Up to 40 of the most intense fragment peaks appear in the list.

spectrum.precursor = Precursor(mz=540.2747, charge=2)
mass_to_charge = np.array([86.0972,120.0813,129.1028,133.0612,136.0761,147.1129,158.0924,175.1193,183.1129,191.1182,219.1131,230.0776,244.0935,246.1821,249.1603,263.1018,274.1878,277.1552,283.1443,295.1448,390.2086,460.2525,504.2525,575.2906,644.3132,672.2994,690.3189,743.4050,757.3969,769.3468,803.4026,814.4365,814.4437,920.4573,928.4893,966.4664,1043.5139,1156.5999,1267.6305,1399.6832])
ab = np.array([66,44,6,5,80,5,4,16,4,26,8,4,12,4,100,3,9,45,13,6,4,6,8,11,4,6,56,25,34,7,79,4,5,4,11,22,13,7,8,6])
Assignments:
175.1193,y1
390.2086,y4
504.2525,y5
575.2906,y6
690.3189,y7
803.4026,y8
966.4664,y9
277.1552,b2
158.0924,y1-17
249.1603,a2
86.0972,immonium L/I
136.0761,immonium Y
Suggested sequence: IYLS(fo)ANSGAR (prob. 0.90)
PTMs: formylation on S4
Chemical formula: C46H74N14O16
Theoretical neutral mass: 1078.5407 Da
Mass error: -5.4 ppm
Taxon: Sordaria macrospora
Neutral mass: 1078.535 Da
Residues whose order the peaks leave open: S7-A9

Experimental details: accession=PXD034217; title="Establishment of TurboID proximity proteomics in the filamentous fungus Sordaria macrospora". The sample analysed here came from Sordaria macrospora. The study establishes TurboID-based proximity labeling (BioID) in the filamentous fungus Sordaria macrospora, using the STRIPAK complex interactor SCI1 as bait. Four biological replicates of a deletion strain complemented with SCI1-TurboID and four of a control strain expressing free TurboID were biotin-boosted, and biotinylated proteins were affinity-enriched and quantified label-free. Experimental condition: material: mycelium; medium: Sordaria Westergaard's medium with 50 nM biotin and 40 mg/L arginine; time: 4 days growth; treatment: biotin boost 10 µM, 30 min; extract: biotin affinity purification (Strep-Tactin). Enzymatic digestion was performed using trypsin. Acquisition instrument: Q Exactive HF. These are deconvoluted peaks, so an ion of higher charge, the precursor included, can appear at its 1+ m/z.